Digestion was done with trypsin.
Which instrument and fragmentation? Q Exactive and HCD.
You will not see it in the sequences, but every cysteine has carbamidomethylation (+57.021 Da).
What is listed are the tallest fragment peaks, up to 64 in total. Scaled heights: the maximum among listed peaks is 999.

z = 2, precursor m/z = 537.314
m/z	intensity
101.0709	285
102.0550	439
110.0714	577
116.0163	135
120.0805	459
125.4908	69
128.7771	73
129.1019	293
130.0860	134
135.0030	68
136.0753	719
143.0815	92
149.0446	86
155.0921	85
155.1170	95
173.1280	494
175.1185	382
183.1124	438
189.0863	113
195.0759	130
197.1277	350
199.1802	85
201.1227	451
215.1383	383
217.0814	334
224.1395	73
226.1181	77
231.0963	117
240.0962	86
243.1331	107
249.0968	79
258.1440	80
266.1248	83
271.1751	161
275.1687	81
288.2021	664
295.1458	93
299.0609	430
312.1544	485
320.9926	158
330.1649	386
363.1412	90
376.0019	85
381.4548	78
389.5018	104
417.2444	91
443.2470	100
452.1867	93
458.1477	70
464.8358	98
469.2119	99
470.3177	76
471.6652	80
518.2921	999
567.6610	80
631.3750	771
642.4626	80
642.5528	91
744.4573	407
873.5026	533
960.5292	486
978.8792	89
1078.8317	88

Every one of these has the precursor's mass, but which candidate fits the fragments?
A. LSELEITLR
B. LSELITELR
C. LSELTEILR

B, peptide LSELITELR. The matched b and y ions number 9 for A, 11 for B and 9 for C.

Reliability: 99%
Fragment matches: imm E at 102.0550, a2 at 173.1280, y1 at 175.1185, b2-18 at 183.1124, internal SE-28 at 189.0863, internal IT-18 at 197.1277, b2 at 201.1227, internal IT at 215.1383, internal SE at 217.0814, internal TE at 231.0963, internal EL at 243.1331, y2-17 at 271.1751, y2 at 288.2021, b3-18 at 312.1544, b3 at 330.1649, y3 at 417.2444, b4 at 443.2470, y4 at 518.2921, y5 at 631.3750, y6 at 744.4573, y7 at 873.5026, y8 at 960.5292